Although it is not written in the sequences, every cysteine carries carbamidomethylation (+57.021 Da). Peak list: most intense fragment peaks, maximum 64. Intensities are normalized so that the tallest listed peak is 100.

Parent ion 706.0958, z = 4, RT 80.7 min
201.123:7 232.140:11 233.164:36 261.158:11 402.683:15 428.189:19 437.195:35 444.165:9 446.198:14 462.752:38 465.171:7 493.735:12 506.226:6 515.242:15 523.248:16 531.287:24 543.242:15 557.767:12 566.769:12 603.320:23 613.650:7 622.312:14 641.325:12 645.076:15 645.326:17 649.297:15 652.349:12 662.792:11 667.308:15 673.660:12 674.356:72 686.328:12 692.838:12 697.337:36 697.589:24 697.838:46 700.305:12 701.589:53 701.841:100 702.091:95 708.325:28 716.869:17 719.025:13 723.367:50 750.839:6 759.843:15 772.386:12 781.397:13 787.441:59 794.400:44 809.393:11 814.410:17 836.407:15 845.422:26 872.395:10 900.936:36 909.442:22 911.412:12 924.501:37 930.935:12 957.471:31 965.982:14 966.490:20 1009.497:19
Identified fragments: y5 (603.320); y6 +A (674.356); y7 +L (787.441); y8 +H (924.501); y8++ (462.752); y9++ +H (531.287); y11++ +IE (652.349); y12++ +E (716.869); y14++ +EQ (845.422); y15++ +Q (909.442); y16++ +L (965.982); y17++ +S (1009.497); y18+++ +H (719.025); y22++++ (645.076); b6 (667.308); b7++ +H (402.683); b8++ +S (446.198); b10++ +LQ (566.769); b13++ +EQE (759.843); y13-NH3++ (772.386); y14-H2O++ (836.407); y15-NH3++ (900.936); y16-NH3++ (957.471); b4-H2O (465.171); b6-H2O (649.297); b8-H2O++ (437.195); b9-H2O++ (493.735); b10-H2O++ (557.767); b12-H2O++ (686.328); b13-H2O++ (750.839); b15-NH3++ (872.395); precursor-H2O++++ (701.589); precursor-NH3++++ (701.841); internal SL (201.123); y22++++ isotope (645.326); precursor-NH3++++ isotope (702.091); y16++ isotope (966.490)
Call: EDHTLAHSLQEQEIEHHLASNVQR
Estimated probability: 99%
PTMs: none | Molecular formula: C118H185N39O42 | Monoisotopic mass: 2820.3539 Da | Observed mass: 2820.354 Da

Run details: Taxon: Homo sapiens. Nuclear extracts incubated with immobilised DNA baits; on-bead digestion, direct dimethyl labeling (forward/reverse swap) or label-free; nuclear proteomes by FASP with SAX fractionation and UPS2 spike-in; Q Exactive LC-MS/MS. Experimental condition: strain: K562; treatment: none (nuclear proteome); extract: nuclear extract, FASP digest; method: label-free, SAX fractionation; fraction: SAX pH 6. Tandem mass spectra were obtained by HCD.